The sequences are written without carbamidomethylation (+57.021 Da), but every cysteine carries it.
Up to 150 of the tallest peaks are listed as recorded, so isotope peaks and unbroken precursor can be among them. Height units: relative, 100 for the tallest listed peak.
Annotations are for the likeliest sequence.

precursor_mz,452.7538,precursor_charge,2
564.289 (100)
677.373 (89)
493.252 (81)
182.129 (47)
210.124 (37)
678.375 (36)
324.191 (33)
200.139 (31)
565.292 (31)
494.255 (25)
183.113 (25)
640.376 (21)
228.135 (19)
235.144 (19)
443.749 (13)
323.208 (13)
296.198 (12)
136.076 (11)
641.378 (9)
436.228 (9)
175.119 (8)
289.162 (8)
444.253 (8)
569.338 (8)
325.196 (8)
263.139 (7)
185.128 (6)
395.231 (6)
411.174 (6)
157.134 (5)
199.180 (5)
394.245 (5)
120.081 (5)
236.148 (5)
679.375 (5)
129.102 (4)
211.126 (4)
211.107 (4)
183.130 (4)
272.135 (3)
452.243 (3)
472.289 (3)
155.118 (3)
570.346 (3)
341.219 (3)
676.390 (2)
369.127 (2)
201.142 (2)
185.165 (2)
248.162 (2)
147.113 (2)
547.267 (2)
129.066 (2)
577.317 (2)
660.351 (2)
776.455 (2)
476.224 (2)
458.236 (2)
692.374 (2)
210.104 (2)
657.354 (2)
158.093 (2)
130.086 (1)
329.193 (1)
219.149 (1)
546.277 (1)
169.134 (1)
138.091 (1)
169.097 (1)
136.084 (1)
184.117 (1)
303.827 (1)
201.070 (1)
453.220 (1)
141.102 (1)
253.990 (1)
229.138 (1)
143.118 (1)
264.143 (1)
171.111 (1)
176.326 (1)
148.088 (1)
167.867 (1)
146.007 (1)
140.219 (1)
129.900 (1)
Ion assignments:
m/z 175.119: y1 +R
m/z 289.162: y2 +N
m/z 436.228: y3 +F
m/z 493.252: y4 +G
m/z 564.289: y5 +A
m/z 677.373: y6 +I
m/z 228.135: b2 +QV
m/z 341.219: b3 +I
m/z 158.093: y1-NH3
m/z 272.135: y2-NH3
m/z 476.224: y4-NH3
m/z 547.267: y5-NH3
m/z 660.351: y6-NH3
m/z 210.124: b2-H2O
m/z 211.107: b2-NH3
m/z 323.208: b3-H2O
m/z 324.191: b3-NH3
m/z 394.245: b4-H2O
m/z 395.231: b4-NH3
m/z 200.139: a2
m/z 443.749: p-H2O++
m/z 129.066: int AG
m/z 157.134: int IA-CO
m/z 185.128: int IA
m/z 120.081: Imm-F
m/z 201.142: a2 M+1
m/z 211.126: b2-H2O M+1
m/z 229.138: b2 M+1
m/z 325.196: b3-NH3 M+1
m/z 444.253: p-H2O++ M+1
m/z 494.255: y4 M+1
m/z 565.292: y5 M+1
m/z 678.375: y6 M+1
m/z 679.375: y6 M+2
Best hit: QVIAGFNR
Certainty: secure, 99%
Mods: none
Elemental formula: C40H65N13O11
Calculated mass: 903.4926 Da
Explained intensity: 72%
Backbone bonds with an ion: 6 of 7
Protein's organism: Homo sapiens

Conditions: The biological source of the sample is Homo sapiens. The peptide ions were fragmented by HCD.